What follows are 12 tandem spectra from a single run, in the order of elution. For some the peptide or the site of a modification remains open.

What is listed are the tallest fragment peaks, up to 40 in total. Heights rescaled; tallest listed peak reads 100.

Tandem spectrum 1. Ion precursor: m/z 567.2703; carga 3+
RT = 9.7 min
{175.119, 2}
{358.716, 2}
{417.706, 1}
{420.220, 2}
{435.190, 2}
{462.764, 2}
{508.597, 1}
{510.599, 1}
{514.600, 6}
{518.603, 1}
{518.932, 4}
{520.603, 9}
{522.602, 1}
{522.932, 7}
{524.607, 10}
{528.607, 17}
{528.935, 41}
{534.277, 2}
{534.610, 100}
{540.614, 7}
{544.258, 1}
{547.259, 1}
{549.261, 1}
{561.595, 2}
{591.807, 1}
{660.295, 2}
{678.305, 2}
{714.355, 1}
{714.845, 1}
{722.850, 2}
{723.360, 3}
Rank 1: [TMT6plex]-ERPSS[Phospho]REETSGR (confidence 55%) or [TMT6plex]-ERPS[Phospho]SREETSGR (confidence 40%)
Fragment matches (first sequence): [(175.119, "y1"), (417.706, "y7^2"), (420.220, "y4"), (462.764, "b6-H3PO4^2"), (534.610, "prec-H3PO4^3"), (544.258, "y10-H3PO4^2"), (549.261, "y5"), (561.595, "prec-NH3^3"), (591.807, "b8-H3PO4^2"), (660.295, "y6-H2O"), (678.305, "y6"), (714.355, "b11-H3PO4^2")]

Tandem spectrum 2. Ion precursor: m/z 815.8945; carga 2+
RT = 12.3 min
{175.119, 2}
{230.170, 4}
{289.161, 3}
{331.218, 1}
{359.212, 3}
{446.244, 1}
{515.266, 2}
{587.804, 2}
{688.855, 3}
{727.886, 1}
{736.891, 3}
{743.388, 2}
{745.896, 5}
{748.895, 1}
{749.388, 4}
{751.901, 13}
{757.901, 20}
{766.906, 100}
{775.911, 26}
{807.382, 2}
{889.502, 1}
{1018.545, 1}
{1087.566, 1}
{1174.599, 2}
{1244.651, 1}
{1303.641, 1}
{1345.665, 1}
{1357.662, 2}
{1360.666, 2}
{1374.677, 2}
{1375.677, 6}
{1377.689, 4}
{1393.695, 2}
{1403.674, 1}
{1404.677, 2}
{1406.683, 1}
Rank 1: [TMT6plex]-ESS[Phospho]ENK[TMT6plex]ENR (confidence 98%)
Fragment matches: [(175.119, "y1"), (230.170, "intact tag"), (289.161, "y2"), (331.218, "a1"), (359.212, "b1"), (446.244, "b2"), (515.266, "b3-H3PO4"), (587.804, "y8-H3PO4^2"), (766.906, "prec-H3PO4^2"), (807.382, "prec-NH3^2"), (889.502, "y5"), (1018.545, "y6"), (1087.566, "y7-H3PO4"), (1174.599, "y8-H3PO4"), (1244.651, "b7-H3PO4")]

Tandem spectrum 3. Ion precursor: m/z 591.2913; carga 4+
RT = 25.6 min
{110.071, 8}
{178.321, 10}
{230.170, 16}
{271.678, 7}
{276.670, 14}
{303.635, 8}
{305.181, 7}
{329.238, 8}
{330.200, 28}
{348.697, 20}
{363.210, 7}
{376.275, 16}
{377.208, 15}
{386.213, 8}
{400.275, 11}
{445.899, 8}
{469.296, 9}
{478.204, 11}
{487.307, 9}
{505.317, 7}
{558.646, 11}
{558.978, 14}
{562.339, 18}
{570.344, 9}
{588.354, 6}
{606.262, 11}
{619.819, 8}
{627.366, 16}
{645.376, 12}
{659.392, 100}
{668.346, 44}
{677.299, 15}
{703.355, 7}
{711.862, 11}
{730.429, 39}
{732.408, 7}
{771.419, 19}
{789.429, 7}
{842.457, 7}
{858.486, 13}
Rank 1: [TMT6plex]-VASTGSGAS[Phospho]PGDAHQAPGEK[TMT6plex] (confidence 70%) or [TMT6plex]-VASTGS[Phospho]GASPGDAHQAPGEK[TMT6plex] (confidence 25%)
Fragment matches (first sequence): [(110.071, "immonium H"), (230.170, "intact tag"), (329.238, "b1"), (330.200, "y4^2"), (376.275, "y1"), (400.275, "b2"), (445.899, "y11^3"), (469.296, "b3-H2O"), (478.204, "PGDAH internal"), (487.307, "b3"), (505.317, "y2"), (562.339, "y3"), (570.344, "b4-H2O"), (588.354, "b4"), (606.262, "PGDAHQ internal"), (619.819, "y10^2"), (627.366, "b5-H2O"), (645.376, "b5"), (659.392, "y4"), (668.346, "y11^2"), (730.429, "y5"), (732.408, "b6"), (771.419, "b7-H2O"), (789.429, "b7"), (842.457, "b8-H2O"), (858.486, "y6")]

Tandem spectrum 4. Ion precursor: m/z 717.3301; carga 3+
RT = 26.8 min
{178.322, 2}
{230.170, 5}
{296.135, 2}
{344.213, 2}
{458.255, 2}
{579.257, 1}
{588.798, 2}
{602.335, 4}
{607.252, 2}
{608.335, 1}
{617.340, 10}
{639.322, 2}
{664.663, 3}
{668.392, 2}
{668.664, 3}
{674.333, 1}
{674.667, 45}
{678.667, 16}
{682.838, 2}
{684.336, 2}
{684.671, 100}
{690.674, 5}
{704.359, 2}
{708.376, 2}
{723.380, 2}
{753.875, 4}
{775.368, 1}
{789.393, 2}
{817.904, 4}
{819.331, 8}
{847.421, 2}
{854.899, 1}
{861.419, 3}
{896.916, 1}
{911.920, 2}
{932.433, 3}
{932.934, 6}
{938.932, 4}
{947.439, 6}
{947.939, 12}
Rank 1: [TMT6plex]-NNC[Methylthio]PDK[TMT6plex]TSAAAGSSS[Phospho]R (confidence 40%) or [TMT6plex]-NNC[Methylthio]PDK[TMT6plex]TSAAAGSS[Phospho]SR (confidence 40%) or [TMT6plex]-NNC[Methylthio]PDK[TMT6plex]TSAAAGS[Phospho]SSR (confidence 15%)
Fragment matches (first sequence): [(230.170, "intact tag"), (344.213, "b1"), (458.255, "b2"), (579.257, "a3"), (588.798, "b6^2"), (607.252, "b3"), (617.340, "y11-H3PO4^2"), (639.322, "b7^2"), (682.838, "b8^2"), (684.671, "prec-H3PO4^3"), (723.380, "y13-H3PO4^2"), (753.875, "b10^2"), (775.368, "y9-H3PO4"), (789.393, "b11^2"), (817.904, "b12^2"), (819.331, "b5"), (854.899, "y15-H3PO4^2"), (861.419, "b13^2")]

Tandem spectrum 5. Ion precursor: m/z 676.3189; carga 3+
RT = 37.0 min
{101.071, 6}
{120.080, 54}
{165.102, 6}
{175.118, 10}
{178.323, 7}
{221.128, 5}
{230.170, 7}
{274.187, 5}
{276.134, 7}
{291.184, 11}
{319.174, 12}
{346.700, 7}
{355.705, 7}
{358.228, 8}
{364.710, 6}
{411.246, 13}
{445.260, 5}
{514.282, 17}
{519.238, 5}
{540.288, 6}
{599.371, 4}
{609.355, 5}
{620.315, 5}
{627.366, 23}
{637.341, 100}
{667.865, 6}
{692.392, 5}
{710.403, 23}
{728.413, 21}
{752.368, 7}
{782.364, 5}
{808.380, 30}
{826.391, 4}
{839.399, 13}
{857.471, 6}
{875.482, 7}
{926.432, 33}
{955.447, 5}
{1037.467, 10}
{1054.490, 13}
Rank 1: [TMT6plex]-QSS[Phospho]LTFQSSDPEHVR (confidence 95%)
Fragment matches: [(101.071, "immonium Q"), (120.080, "immonium F"), (175.118, "y1"), (230.170, "intact tag"), (274.187, "y2"), (276.134, "FQ internal"), (319.174, "y5^2"), (358.228, "b1"), (411.246, "y3"), (445.260, "b2"), (514.282, "b3-H3PO4"), (519.238, "y9-NH3^2"), (540.288, "y4"), (620.315, "y5-NH3"), (627.366, "b4-H3PO4"), (637.341, "y5"), (728.413, "b5-H3PO4"), (752.368, "y6"), (808.380, "b5-H2O"), (826.391, "b5"), (839.399, "y7"), (875.482, "b6-H3PO4"), (926.432, "y8"), (955.447, "b6-H2O"), (1037.467, "y9-NH3"), (1054.490, "y9")]

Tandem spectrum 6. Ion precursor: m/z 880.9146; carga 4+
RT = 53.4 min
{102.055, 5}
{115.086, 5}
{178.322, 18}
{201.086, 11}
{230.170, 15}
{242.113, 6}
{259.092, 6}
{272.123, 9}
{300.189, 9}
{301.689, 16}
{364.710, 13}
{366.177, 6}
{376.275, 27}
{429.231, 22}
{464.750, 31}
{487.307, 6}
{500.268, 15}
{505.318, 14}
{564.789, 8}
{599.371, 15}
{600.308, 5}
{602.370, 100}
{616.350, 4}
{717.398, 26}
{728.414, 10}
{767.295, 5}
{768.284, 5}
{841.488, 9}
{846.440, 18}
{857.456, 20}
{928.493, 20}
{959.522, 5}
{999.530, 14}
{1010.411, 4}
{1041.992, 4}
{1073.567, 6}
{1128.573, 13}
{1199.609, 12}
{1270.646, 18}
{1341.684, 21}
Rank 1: [Acetyl]-AQK[TMT6plex]EEAAEAAAPAS[Phospho]QNGDDLENLEDPEK[TMT6plex] (confidence 99%)
Fragment matches: [(102.055, "immonium E"), (201.086, "EA internal"), (230.170, "intact tag"), (242.113, "b2"), (259.092, "EE internal"), (272.123, "EAA internal"), (300.189, "b3^2"), (301.689, "y3^2"), (364.710, "b4^2"), (376.275, "y1"), (429.231, "b5^2"), (464.750, "b6^2"), (487.307, "y2-H2O"), (500.268, "b7^2"), (505.318, "y2"), (564.789, "b8^2"), (599.371, "b3"), (600.308, "b9^2"), (602.370, "y3"), (616.350, "K[TMT6plex]EE internal"), (717.398, "y4"), (728.414, "b4"), (846.440, "y5"), (857.456, "b5"), (928.493, "b6"), (959.522, "y6"), (999.530, "b7"), (1073.567, "y7"), (1128.573, "b8"), (1199.609, "b9"), (1270.646, "b10"), (1341.684, "b11")]

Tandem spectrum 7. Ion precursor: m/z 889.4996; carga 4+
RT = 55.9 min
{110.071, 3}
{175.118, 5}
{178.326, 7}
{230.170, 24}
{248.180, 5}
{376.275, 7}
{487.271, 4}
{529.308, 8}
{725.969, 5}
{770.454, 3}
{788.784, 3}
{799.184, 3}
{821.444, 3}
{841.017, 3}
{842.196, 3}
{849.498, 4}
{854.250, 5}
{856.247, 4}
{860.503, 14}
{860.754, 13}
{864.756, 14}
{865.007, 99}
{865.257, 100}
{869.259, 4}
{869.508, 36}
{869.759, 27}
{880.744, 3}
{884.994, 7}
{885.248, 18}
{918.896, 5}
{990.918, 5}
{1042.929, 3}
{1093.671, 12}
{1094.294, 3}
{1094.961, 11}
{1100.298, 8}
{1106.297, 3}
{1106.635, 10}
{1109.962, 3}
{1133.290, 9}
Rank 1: [TMT6plex]-TS[Phospho]SSETEEK[TMT6plex]K[TMT6plex]TEK[TMT6plex]PLILQPLGSR (confidence 30%) or [TMT6plex]-TSS[Phospho]SETEEK[TMT6plex]K[TMT6plex]TEK[TMT6plex]PLILQPLGSR (confidence 20%) or [TMT6plex]-TSSS[Phospho]ETEEK[TMT6plex]K[TMT6plex]TEK[TMT6plex]PLILQPLGSR (confidence 15%) or [TMT6plex]-T[Phospho]SSSETEEK[TMT6plex]K[TMT6plex]TEK[TMT6plex]PLILQPLGSR (confidence 15%)
Fragment matches (first sequence): [(175.118, "y1"), (230.170, "intact tag"), (487.271, "b3-H3PO4"), (529.308, "y5"), (725.969, "y11^2"), (770.454, "y7"), (799.184, "y15^3"), (821.444, "b13^3"), (841.017, "y13^2"), (842.196, "y16^3"), (865.007, "prec-H3PO4^4"), (865.257, "prec-H3PO4^4 isotope"), (884.994, "prec-H2O^4"), (885.248, "prec-NH3^4"), (918.896, "y18^3"), (990.918, "y20^3"), (1093.671, "y10")]

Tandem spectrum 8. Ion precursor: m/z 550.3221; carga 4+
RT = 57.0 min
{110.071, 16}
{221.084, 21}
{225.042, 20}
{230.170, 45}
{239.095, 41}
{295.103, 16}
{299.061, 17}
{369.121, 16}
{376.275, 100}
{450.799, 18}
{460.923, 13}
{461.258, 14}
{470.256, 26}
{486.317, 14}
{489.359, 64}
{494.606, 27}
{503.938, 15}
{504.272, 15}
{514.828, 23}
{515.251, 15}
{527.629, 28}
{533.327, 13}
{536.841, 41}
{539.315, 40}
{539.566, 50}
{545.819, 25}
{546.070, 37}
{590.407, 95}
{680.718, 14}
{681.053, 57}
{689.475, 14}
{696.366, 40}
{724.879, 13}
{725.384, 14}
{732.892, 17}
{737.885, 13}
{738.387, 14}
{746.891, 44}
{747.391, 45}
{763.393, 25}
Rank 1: [TMT6plex]-FGVTFRREGETVTLK[TMT6plex] (confidence 90%)
Fragment matches: [(230.170, "intact tag"), (376.275, "y1"), (470.256, "b10^3"), (489.359, "y2"), (503.938, "b11^3"), (504.272, "b11^3 isotope"), (533.327, "b3"), (545.819, "prec-H2O^4"), (546.070, "prec-NH3^4"), (590.407, "y3"), (689.475, "y4"), (696.366, "b10-NH3^2"), (746.891, "b11-NH3^2"), (747.391, "b11-NH3^2 isotope")]

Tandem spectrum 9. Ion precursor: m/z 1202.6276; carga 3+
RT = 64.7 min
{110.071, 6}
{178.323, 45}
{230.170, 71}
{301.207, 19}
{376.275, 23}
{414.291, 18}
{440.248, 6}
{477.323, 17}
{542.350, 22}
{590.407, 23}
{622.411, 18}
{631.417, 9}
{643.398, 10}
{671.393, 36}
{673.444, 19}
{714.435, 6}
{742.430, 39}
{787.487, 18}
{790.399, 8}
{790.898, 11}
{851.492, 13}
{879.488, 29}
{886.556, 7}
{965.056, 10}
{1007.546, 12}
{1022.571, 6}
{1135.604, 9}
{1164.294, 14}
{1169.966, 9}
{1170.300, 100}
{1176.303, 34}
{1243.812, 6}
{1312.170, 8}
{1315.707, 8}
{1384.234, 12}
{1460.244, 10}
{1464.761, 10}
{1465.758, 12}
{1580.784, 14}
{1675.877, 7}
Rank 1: [TMT6plex]-ALQEAHQQTLDDLQAEEDK[TMT6plex]VNT[Phospho]LTK[TMT6plex] (confidence 99%)
Fragment matches: [(110.071, "immonium H"), (230.170, "intact tag"), (301.207, "b1"), (376.275, "y1"), (414.291, "b2"), (440.248, "b6^2"), (477.323, "y2"), (542.350, "b3"), (590.407, "y3"), (622.411, "y7-H3PO4^2"), (643.398, "a4"), (671.393, "b4"), (673.444, "y4-H3PO4"), (714.435, "a5"), (742.430, "b5"), (787.487, "y5-H3PO4"), (790.399, "b12^2"), (790.898, "b12^2 isotope"), (851.492, "a6"), (879.488, "b6"), (886.556, "y6-H3PO4"), (965.056, "y13-H3PO4^2"), (1007.546, "b7"), (1022.571, "y14-H3PO4^2"), (1135.604, "b8"), (1169.966, "prec-H3PO4^3"), (1243.812, "y7-H3PO4"), (1464.761, "b11"), (1465.758, "b11 isotope")]

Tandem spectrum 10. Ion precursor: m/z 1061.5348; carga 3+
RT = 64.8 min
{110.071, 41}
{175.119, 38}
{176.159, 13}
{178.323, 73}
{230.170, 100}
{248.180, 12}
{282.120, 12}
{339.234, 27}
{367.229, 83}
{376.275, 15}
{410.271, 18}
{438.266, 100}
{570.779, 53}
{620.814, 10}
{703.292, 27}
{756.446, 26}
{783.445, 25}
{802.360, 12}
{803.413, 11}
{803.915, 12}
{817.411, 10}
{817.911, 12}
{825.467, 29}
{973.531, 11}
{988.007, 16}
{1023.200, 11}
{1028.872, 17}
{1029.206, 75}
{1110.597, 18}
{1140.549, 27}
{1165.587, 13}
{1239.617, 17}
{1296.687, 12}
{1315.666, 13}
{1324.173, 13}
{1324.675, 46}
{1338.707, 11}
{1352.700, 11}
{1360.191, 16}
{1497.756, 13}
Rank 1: [TMT6plex]-HAPPTYEDVISGHILDVADS[Phospho]PTNLRR (confidence 90%)
Fragment matches: [(110.071, "immonium H"), (175.119, "y1"), (230.170, "intact tag"), (282.120, "SGH internal"), (339.234, "a1"), (367.229, "b1"), (410.271, "a2"), (438.266, "b2"), (570.779, "b8^2"), (703.292, "PPTYED internal"), (756.446, "y6"), (817.411, "b13^2"), (817.911, "b13^2 isotope"), (825.467, "y7-H3PO4"), (988.007, "b16^2"), (1028.872, "prec-H3PO4^3"), (1110.597, "y10-H3PO4"), (1140.549, "b8"), (1239.617, "b9"), (1324.173, "y24-H3PO4^2"), (1338.707, "y12-H3PO4"), (1352.700, "b10")]

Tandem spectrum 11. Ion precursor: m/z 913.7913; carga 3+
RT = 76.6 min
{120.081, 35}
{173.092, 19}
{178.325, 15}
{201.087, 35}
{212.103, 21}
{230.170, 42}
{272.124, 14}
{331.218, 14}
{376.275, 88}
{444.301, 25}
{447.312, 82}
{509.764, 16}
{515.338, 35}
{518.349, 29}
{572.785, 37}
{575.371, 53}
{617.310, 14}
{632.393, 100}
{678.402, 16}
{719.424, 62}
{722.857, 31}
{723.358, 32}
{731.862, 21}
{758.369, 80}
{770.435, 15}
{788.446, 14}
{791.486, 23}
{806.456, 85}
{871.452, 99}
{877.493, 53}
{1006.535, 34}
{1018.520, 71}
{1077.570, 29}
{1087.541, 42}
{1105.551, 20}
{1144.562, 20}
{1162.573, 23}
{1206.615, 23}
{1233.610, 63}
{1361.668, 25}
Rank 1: [TMT6plex]-TLAY[Phospho]LFSGAQTAEAEASSGGAAK[TMT6plex] (confidence 99%)
Fragment matches: [(120.081, "immonium F"), (173.092, "TA internal"), (201.087, "AE internal"), (230.170, "intact tag"), (272.124, "AEA internal"), (331.218, "b1"), (376.275, "y1"), (444.301, "b2"), (447.312, "y2"), (515.338, "b3"), (518.349, "y3"), (575.371, "y4"), (632.393, "y5"), (719.424, "y6"), (758.369, "b4"), (788.446, "y7-H2O"), (806.456, "y7"), (871.452, "b5"), (877.493, "y8"), (1006.535, "y9"), (1018.520, "b6"), (1077.570, "y10"), (1087.541, "b7-H2O"), (1105.551, "b7"), (1144.562, "b8-H2O"), (1162.573, "b8"), (1206.615, "y11"), (1233.610, "b9"), (1361.668, "b10")]

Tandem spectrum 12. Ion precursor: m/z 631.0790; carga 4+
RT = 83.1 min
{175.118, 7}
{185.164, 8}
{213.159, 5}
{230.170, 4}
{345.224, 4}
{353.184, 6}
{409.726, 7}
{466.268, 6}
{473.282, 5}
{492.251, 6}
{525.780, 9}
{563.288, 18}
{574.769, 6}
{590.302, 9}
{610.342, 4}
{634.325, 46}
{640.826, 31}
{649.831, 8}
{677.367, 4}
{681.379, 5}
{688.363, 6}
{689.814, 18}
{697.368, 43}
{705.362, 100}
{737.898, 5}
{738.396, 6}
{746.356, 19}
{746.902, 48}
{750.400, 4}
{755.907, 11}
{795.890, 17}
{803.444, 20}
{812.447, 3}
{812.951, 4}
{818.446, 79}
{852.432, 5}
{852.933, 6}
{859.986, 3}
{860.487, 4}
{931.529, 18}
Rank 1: [TMT6plex]-C[Methylthio]LAAALIVLTESGRS[Phospho]AHQVAR (confidence 90%) or [TMT6plex]-C[Methylthio]LAAALIVLTES[Phospho]GRSAHQVAR (confidence 5%)
Fragment matches (first sequence): [(175.118, "y1"), (185.164, "IV-CO internal"), (213.159, "IV internal"), (230.170, "intact tag"), (345.224, "y3"), (473.282, "y4"), (492.251, "b2"), (525.780, "y10-H3PO4^2"), (563.288, "b3"), (574.769, "y10^2"), (590.302, "y11-H3PO4^2"), (610.342, "y5"), (634.325, "b4"), (640.826, "y12-H3PO4^2"), (677.367, "a5"), (681.379, "y6"), (689.814, "y12^2"), (697.368, "y13-H3PO4^2"), (705.362, "b5"), (746.356, "y13^2"), (746.902, "y14-H3PO4^2"), (750.400, "y7-H3PO4"), (795.890, "y14^2"), (803.444, "y15-H3PO4^2"), (818.446, "b6"), (852.432, "y15^2"), (852.933, "y15^2 isotope"), (859.986, "y16-H3PO4^2"), (860.487, "y16-H3PO4^2 isotope"), (931.529, "b7")]

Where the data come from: The sample was prepared from Mus musculus. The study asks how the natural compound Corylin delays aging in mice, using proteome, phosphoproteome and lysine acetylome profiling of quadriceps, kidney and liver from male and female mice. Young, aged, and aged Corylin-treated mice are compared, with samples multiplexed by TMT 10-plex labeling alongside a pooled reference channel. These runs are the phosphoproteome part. Protease used: trypsin. The data come from Orbitrap Fusion Lumos.